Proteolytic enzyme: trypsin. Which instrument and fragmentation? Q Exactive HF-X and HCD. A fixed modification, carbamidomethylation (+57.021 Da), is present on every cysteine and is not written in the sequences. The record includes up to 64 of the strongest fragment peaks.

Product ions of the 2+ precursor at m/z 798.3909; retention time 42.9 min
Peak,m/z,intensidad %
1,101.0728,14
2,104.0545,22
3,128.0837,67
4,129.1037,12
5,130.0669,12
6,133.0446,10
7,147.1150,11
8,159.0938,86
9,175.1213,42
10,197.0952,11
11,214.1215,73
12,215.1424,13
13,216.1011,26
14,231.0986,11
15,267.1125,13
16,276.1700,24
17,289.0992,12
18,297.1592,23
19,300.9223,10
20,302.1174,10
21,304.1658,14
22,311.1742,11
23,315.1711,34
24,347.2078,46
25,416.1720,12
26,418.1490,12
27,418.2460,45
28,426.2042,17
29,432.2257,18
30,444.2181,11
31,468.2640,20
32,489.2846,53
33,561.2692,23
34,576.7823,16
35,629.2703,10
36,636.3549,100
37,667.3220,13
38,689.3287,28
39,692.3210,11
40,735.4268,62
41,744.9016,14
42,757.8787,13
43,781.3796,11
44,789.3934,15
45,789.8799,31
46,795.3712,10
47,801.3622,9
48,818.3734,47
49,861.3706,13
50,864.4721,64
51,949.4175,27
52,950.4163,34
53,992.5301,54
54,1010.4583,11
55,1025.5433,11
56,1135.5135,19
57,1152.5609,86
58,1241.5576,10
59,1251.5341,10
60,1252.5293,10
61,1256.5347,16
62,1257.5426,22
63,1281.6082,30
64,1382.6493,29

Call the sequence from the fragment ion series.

Precursor neutral mass is 1594.767 Da (m/z 798.3909, charge state 2+).

Take water plus a proton (19.018) as the start and read the y series from the C-terminus:
y1 175.1213: +156.1035 = R
y2 276.1700: +101.0487 = T
y3 347.2078: +71.0378 = A
y4 418.2460: +71.0382 = A
y5 489.2846: +71.0386 = A
y6 636.3549: +147.0703 = F
y7 735.4268: +99.0719 = V
y8 864.4721: +129.0453 = E
y9 992.5301: +128.0580 = Q
y10 1152.5609: +160.0308 = C(+57.02)
y11 1281.6082: +129.0473 = E
y12 1382.6493: +101.0411 = T
Last y ion to whole peptide (MH+): 213.13 = a gap that fits G + R, or N + V (order open)

b-ion ladder, read starting at the N-terminus, from a single proton (1.007):
b2 214.1215: +213.1142 = a gap that fits G + R, or N + V (order open)
b3 315.1711: +101.0496 = T
b4 444.2181: +129.0470 = E

Together the steps give <gap 213.1142>TECQEVFAAATR, with each open stretch written as its mass.

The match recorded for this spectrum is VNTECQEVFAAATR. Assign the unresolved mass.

VN weighs 213.111, for the gap of 213.1142.
Total: 1594.741 Da calculated, 1594.767 Da from the precursor.

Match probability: 99%
Fragment matches: 101.0728 is imm(Q) | 133.0446 is imm(C(cam)) | 175.1213 is y1 | 197.0952 is b2-NH3 | 214.1215 is b2 | 216.1011 is int. NT | 231.0986 is int. TE | 276.1700 is y2 | 289.0992 is int. CQ | 297.1592 is b3-H2O | 315.1711 is b3 | 347.2078 is y3 | 418.2460 is y4 | 426.2042 is b4-H2O | 444.2181 is b4 | 489.2846 is y5 | 576.7823 is y10++ | 636.3549 is y6 | 735.4268 is y7 | 789.8799 is precursor-NH3++ | 864.4721 is y8 | 992.5301 is y9 | 1152.5609 is y10 | 1281.6082 is y11 | 1382.6493 is y12